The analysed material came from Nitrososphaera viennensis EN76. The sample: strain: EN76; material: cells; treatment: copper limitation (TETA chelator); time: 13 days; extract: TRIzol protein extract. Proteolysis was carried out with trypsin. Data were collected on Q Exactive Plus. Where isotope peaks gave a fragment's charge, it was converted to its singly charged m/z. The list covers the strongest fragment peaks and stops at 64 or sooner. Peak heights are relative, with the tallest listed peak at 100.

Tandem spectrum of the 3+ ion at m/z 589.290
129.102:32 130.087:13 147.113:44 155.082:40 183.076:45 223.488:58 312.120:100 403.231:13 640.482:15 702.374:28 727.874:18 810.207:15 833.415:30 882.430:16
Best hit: (-17.03)-QAEAEGHKVMEVANAAK
P(correct): 90%
Other candidates: none found
Mods: cyclisation to pyroglutamate on the N-terminus; Chemical formula: C74H120N22O26S; Monoisotopic mass: 1764.8465 Da; Explained intensity: 78%; Backbone bonds with an ion: 6 of 16; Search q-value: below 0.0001; Protein: Ketol-acid reductoisomerase (NADP(+)) (ilvC, A0A060HPS6); Location: 57-73; Measured neutral mass: 1764.848 Da; Order taken from the database: Q1-A2, A4-V9, E11-A13, N14-A16
Peak assignments:
- 129.102: y1-H2O+
- 130.087: y1-NH3+
- 147.113: y1+
- 155.082: a2+
- 183.076: b2+
- 312.120: b3+
- 403.231: y4+
- 702.374: y7+
- 727.874: y14++
- 833.415: y8+